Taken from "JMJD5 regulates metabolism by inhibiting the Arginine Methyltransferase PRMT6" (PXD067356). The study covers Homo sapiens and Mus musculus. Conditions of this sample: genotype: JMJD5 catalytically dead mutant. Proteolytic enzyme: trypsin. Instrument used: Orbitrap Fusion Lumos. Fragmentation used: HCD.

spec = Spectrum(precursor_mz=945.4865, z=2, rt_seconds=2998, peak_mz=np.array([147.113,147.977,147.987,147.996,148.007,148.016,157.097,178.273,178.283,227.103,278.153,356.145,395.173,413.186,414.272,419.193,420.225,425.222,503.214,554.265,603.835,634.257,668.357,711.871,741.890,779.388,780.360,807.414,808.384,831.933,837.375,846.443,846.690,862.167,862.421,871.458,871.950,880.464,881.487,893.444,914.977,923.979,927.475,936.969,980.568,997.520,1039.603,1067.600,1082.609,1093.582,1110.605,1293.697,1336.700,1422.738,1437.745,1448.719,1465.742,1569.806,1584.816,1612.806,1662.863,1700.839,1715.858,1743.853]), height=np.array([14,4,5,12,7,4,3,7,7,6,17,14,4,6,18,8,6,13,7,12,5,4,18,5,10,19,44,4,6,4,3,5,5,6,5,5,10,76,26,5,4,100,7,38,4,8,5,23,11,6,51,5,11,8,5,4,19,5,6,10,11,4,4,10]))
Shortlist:
1. [Carbamyl]-SPPQLRQFLPEEFMK | 85%
Formula: C86H132N22O24S
Calculated mass: 1888.9506 Da
Explained intensity: 53%
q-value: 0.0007
Peaks accounted for: 147.113 (y1) | 227.103 (internal PE) | 278.153 (y2) | 356.145 (internal PEE) | 425.222 (y3) | 503.214 (internal PEEF) | 554.265 (y4) | 634.257 (internal PEEFM) | 780.360 (y6) | 831.933 (y13^2+) | 871.458 (y14-H2O^2+) | 871.950 (y14-NH3^2+) | 880.464 (y14^2+) | 893.444 (y7) | 936.969 (prec-NH3^2+) | 997.520 (b8) | 1082.609 (a9) | 1093.582 (b9-NH3) | 1110.605 (b9) | 1336.700 (b11) | 1437.745 (y11) | 1448.719 (b12-NH3) | 1465.742 (b12) | 1584.816 (a13) | 1612.806 (b13) | 1662.863 (y13) | 1715.858 (a14) | 1743.853 (b14)